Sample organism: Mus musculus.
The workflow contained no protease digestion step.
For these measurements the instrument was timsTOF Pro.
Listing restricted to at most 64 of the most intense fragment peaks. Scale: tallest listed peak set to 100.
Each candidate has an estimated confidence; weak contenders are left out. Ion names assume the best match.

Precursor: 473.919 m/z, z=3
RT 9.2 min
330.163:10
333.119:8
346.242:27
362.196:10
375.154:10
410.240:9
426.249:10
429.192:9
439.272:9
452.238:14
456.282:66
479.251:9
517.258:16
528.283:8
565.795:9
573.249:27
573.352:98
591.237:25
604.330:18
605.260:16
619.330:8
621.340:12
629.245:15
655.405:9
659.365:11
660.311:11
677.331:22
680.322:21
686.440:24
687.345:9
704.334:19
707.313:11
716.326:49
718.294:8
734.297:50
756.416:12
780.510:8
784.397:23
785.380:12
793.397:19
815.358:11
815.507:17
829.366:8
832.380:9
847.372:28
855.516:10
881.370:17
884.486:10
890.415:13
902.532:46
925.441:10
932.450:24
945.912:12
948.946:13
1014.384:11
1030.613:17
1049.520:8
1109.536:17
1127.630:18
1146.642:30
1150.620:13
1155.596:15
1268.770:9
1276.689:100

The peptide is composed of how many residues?
Length: 12 residues.

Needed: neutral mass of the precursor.
The m/z less the proton mass (1.00728), all multiplied by 3, is 1418.735 Da.

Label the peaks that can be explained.
330.16,internal-SEL
346.24,y(3)+
605.26,b(5)+
686.44,y(6)+
734.30,b(6)+
815.51,y(7)+
829.37,b(7)-H2O+
847.37,b(7)+
902.53,y(8)+
1030.61,y(9)+
1127.63,y(10)-H2O+
1276.69,y(11)+

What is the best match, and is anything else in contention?
[Acetyl]-TMDKSELVQKAK
ID confidence: confident, 99%
Not ruled out: none

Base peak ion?
Assignment for m/z 1276.689: y(11)+, i.e. the last 11 residues (MDKSELVQKAK), charge 1+.

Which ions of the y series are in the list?
y3, y6, y7, y8, y9 and y11.

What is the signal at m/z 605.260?
That's b(5)+ at m/z 605.260, in other words the first 5 residues (TMDKS), charge 1+.

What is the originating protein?
14-3-3 protein beta/alpha (Ywhab, Q9CQV8), residues 2 to 13.